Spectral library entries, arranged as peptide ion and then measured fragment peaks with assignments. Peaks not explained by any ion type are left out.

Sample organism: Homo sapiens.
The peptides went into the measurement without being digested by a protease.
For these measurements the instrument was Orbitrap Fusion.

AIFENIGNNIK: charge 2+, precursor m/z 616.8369
120.081 = 67.0 (Imm-F)
129.102 = 12.1 (y1-H2O)
157.134 = 74.5 (a2)
171.112 = 3.3 (internal IG)
185.129 = 31.5 (b2)
249.123 = 30.2 (internal FE-CO)
260.197 = 4.9 (y2)
277.119 = 28.1 (internal FE)
286.115 = 14.7 (internal GNN)
332.198 = 3.9 (b3)
374.240 = 7.2 (y3)
391.162 = 12.8 (internal FEN)
399.198 = 7.3 (internal NIGN)
488.283 = 13.7 (y4)
528.277 = 5.5 (y5-NH3)
545.304 = 82.5 (y5)
658.392 = 31.6 (y6)
755.406 = 11.5 (y7-NH3)
772.431 = 72.8 (y7)
883.467 = 35.7 (y8-H2O)
884.455 = 10.6 (y8-NH3)
901.477 = 100.0 (y8)
1031.514 = 9.1 (y9-NH3)
1048.543 = 75.2 (y9)
Match confidence: confident, 99%

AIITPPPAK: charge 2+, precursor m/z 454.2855
129.102 = 16.1 (y1-H2O)
147.113 = 4.1 (y1)
157.134 = 42.3 (a2)
185.129 = 22.9 (b2)
187.144 = 4.8 (internal IT-CO)
195.113 = 5.9 (internal PP)
215.139 = 5.2 (internal IT)
296.161 = 6.5 (internal TPP)
315.203 = 19.8 (y3)
394.245 = 6.8 (y4-H2O)
412.256 = 80.1 (y4)
509.308 = 100.0 (y5)
610.356 = 11.7 (y6)
Match confidence: confident, 99%

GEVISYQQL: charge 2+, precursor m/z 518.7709
102.055 = 8.4 (Imm-E)
132.102 = 26.3 (y1)
136.076 = 43.4 (Imm-Y)
159.077 = 40.8 (a2)
187.072 = 100.0 (b2)
242.151 = 42.1 (y2-H2O)
243.134 = 43.1 (y2-NH3)
258.145 = 15.5 (a3)
260.161 = 12.7 (y2)
268.129 = 8.2 (b3-H2O)
282.182 = 6.4 (internal VIS-H2O)
286.140 = 61.4 (b3)
300.193 = 5.2 (internal VIS)
361.151 = 4.6 (internal SYQ-H2O)
370.209 = 26.3 (y3-H2O)
371.193 = 21.5 (y3-NH3)
379.162 = 18.2 (internal SYQ)
381.214 = 7.0 (b4-H2O)
388.219 = 4.3 (y3)
420.189 = 5.7 (internal YQQ)
486.257 = 4.9 (b5)
492.244 = 5.9 (internal ISYQ)
507.221 = 6.3 (internal SYQQ)
534.256 = 4.9 (y4-NH3)
Match confidence: confident, 99%

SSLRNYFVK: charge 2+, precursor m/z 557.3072
120.081 = 35.8 (Imm-F)
129.102 = 29.2 (y1-H2O)
130.086 = 20.3 (y1-NH3)
136.076 = 20.9 (Imm-Y)
147.113 = 23.4 (y1)
246.182 = 8.6 (y2)
361.186 = 4.1 (b6(2+))
444.256 = 4.6 (b4)
653.337 = 3.3 (y5-NH3)
693.368 = 26.6 (a6)
704.340 = 3.2 (b6-NH3)
721.364 = 59.0 (b6)
809.437 = 4.8 (y6-NH3)
826.460 = 3.4 (y6)
840.437 = 64.3 (a7)
850.424 = 2.8 (b7-H2O)
851.412 = 2.5 (b7-NH3)
868.433 = 100.0 (b7)
939.505 = 60.9 (a8)
967.501 = 29.4 (b8)
Match confidence: confident, 99%